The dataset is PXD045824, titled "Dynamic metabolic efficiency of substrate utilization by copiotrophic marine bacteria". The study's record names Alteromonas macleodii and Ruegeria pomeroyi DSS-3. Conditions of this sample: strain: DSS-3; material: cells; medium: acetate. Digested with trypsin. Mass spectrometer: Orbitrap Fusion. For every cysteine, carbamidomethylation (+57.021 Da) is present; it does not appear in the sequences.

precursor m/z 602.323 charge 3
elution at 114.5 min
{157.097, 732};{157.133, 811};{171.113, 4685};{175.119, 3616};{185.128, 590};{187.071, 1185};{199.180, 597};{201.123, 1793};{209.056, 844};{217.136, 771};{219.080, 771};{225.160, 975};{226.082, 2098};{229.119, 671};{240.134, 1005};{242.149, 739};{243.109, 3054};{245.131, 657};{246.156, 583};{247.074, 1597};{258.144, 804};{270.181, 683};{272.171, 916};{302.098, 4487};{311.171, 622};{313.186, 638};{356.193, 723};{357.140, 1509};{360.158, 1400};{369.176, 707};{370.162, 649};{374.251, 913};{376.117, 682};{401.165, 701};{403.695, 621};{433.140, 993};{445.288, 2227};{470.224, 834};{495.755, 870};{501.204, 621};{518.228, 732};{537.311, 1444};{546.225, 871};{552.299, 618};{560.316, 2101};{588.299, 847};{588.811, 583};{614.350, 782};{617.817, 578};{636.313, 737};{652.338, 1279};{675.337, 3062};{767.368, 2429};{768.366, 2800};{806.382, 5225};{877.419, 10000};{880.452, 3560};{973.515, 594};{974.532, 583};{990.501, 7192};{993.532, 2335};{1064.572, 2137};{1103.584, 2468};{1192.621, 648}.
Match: NQLGSLQALLDDYKAR - 99%
Molecular formula: C78H129N23O26
Monoisotopic mass: 1803.9479 Da
Explained intensity: 26%
From protein: OmpA domain protein (SPO3171, Q5LNN2)
Organism: Ruegeria pomeroyi
Measured neutral mass: 1803.947 Da
Stretches of unproven order: N1-Q2, G4-L6
Peak annotations: 175.119 -> y1, 226.082 -> b2-NH3, 240.134 -> internal-LGS-H2O, 243.109 -> b2, 246.156 -> y2, 258.144 -> internal-LGS, 313.186 -> internal-LQA, 356.193 -> b3, 374.251 -> y3, 537.311 -> y4, 652.338 -> y5, 767.368 -> y6, 880.452 -> y7, 993.532 -> y8, 1064.572 -> y9, 1192.621 -> y10
Probable co-eluting peptide: GLVGEDMLLAMDDAAKR, charge 3, m/z 602.30; its peaks: 171.113 -> b2, 270.181 -> b3, 445.288 -> y4, 560.316 -> y5, 675.337 -> y6, 806.382 -> y7, 877.419 -> y8, 990.501 -> y9, 1103.584 -> y10